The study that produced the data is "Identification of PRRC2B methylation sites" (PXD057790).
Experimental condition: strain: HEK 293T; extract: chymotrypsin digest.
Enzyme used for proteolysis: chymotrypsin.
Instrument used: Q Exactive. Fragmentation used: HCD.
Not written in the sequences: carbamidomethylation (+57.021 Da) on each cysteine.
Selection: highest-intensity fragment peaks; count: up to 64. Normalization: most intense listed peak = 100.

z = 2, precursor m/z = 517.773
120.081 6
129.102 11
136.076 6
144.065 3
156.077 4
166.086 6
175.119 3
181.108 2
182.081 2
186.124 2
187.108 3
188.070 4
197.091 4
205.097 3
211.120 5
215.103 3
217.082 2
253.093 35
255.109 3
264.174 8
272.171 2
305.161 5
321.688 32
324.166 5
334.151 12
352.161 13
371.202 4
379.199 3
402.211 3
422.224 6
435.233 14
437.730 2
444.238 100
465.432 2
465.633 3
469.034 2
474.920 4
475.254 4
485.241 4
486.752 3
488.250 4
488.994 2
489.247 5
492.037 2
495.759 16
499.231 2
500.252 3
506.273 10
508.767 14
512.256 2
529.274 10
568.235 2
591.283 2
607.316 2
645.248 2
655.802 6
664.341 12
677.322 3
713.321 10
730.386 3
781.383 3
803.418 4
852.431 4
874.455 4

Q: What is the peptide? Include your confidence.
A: (+42.01)-TARGTPSRF
How sure: confident
Could also be: none close

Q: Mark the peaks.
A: F immonium = 120.081 | b(1) = 144.065 | y(1) = 166.086 | a(2) = 187.108 | b(2)-H2O = 197.091 | b(2) = 215.103 | y(2)-NH3 = 305.161 | y(6)-NH3++ = 324.166 | b(3) = 371.202 | y(7)-NH3++ = 402.211 | b(8)++ = 435.233 | y(8)-NH3++ = 437.730 | y(4)-NH3 = 489.247 | y(4) = 506.273 | p-H2O++ = 508.767 | b(5) = 529.274 | y(5) = 607.316 | y(6) = 664.341 | y(7)-NH3 = 803.418 | b(8)-NH3 = 852.431 | y(8)-NH3 = 874.455